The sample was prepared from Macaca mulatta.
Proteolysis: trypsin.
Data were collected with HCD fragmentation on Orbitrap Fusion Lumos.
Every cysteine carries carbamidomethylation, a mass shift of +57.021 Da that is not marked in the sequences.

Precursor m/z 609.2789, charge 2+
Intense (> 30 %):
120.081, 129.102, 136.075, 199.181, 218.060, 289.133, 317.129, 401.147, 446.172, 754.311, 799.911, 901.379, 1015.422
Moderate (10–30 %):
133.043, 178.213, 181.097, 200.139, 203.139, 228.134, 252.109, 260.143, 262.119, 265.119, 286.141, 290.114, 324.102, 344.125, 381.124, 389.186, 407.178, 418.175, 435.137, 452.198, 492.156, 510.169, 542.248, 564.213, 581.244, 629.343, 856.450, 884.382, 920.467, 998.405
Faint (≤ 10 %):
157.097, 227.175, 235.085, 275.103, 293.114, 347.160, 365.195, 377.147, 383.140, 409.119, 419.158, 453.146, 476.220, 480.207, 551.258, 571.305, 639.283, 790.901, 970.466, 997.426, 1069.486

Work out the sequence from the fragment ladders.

Precursor m/z 609.2789 at 2+ works out to 1216.543 Da neutral mass.

Start at 1.007 (a proton) and follow the b series from the N-terminus:
b2 260.143: +259.136 = a mass that would fit K + M
b3 389.186: +129.043 = E
b4 476.220: +87.034 = S
b5 639.283: +163.063 = Y
b6 754.311: +115.028 = D
b7 901.379: +147.068 = F
b8 1015.422: +114.043 = N
(MH+ - H2O) less the final b ion: 184.12 = a mass that would fit A + L/I

Together the steps give <259.136>ESYDFN<184.12>, with each open stretch written as its mass.

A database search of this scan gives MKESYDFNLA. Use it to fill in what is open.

259.136: MK, 259.135 by calculation
184.12: LA, 184.121 by calculation
Total: 1216.543 Da calculated, 1216.543 Da from the precursor.

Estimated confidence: secure, 99%
Peak labels:
mz,ion
1015.42,b8+
120.08,immonium F
754.31,b6+
901.38,b7+
136.08,immonium Y
203.14,y2+
998.41,b8-NH3+
260.14,b2+
389.19,b3+
377.15,internal DFN
639.28,b5+
1069.49,y9-NH3+
476.22,b4+